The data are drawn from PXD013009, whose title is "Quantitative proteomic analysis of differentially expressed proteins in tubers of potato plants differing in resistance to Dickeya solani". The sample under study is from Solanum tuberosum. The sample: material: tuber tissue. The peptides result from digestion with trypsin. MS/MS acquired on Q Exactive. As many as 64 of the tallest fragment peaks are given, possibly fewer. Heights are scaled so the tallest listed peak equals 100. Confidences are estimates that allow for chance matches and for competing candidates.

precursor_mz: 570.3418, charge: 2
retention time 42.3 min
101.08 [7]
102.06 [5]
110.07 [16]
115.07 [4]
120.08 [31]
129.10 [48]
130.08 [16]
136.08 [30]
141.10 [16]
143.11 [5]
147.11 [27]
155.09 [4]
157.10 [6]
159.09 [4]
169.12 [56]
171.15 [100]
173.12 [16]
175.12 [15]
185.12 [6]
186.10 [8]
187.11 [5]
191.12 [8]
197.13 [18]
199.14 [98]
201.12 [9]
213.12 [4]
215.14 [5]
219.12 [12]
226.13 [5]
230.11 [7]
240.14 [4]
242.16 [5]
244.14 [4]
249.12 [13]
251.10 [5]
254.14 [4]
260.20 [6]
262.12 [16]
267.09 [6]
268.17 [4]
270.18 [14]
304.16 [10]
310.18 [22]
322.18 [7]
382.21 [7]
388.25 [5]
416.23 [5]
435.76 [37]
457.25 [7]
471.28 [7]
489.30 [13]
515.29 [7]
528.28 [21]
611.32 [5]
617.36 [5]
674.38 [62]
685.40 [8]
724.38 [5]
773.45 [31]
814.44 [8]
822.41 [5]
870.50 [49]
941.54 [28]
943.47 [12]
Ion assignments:
m/z 129.10: y1-18
m/z 147.11: y1
m/z 171.15: a2
m/z 199.14: b2
m/z 230.11: QT internal
m/z 260.20: y2
m/z 270.18: b3
m/z 382.21: PVGQ internal
m/z 388.25: y3
m/z 435.76: y8^2+
m/z 471.28: y9^2+
m/z 489.30: y4
m/z 611.32: PVGQTQ internal
m/z 617.36: y5
m/z 674.38: y6
m/z 773.45: y7
m/z 870.50: y8
m/z 941.54: y9
Call: VVAPVGQTQLK
Reliability: very strong
Elemental formula: C51H90N14O15
Share of listed intensity explained: 53%
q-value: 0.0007